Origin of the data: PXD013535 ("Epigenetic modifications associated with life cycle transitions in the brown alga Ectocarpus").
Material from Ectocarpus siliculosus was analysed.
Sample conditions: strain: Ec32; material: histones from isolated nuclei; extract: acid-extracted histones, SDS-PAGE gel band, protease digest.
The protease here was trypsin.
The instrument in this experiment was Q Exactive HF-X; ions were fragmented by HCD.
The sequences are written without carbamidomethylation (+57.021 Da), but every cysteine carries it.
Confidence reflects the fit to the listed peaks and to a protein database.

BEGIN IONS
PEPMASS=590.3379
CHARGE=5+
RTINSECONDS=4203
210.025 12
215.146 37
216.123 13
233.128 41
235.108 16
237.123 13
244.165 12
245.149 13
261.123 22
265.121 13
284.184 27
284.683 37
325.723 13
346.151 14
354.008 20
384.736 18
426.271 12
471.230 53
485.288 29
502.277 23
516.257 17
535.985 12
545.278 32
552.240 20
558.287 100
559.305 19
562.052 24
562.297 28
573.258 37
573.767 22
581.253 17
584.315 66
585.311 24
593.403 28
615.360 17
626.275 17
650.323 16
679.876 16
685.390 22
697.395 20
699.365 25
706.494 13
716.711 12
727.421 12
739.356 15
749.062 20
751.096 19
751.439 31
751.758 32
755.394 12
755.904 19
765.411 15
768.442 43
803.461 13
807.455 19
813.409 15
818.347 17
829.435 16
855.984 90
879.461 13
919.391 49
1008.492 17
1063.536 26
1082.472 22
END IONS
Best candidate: RANELIAINNKPAALELLHSVFTTRR
ID confidence: very likely
Modified residues: none
Monoisotopic mass: 2946.6516 Da
Precursor mass error: +0.5 ppm
Matched intensity: 24%
Bond coverage: 9 of 25
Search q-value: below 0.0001
From protein: Eukaryotic translation initiation factor 3 subunit A (EIF3a, D7FZL6)
Neutral mass: 2946.653 Da
Interpreted peaks: 471.230 (b4), 502.277 (y8^2), 584.315 (b5), 615.360 (y10^2), 679.876 (y11^2), 697.395 (b6), 727.421 (y19^3), 751.096 (y20^3), 768.442 (b7), 807.455 (y14^2), 855.984 (y15^2)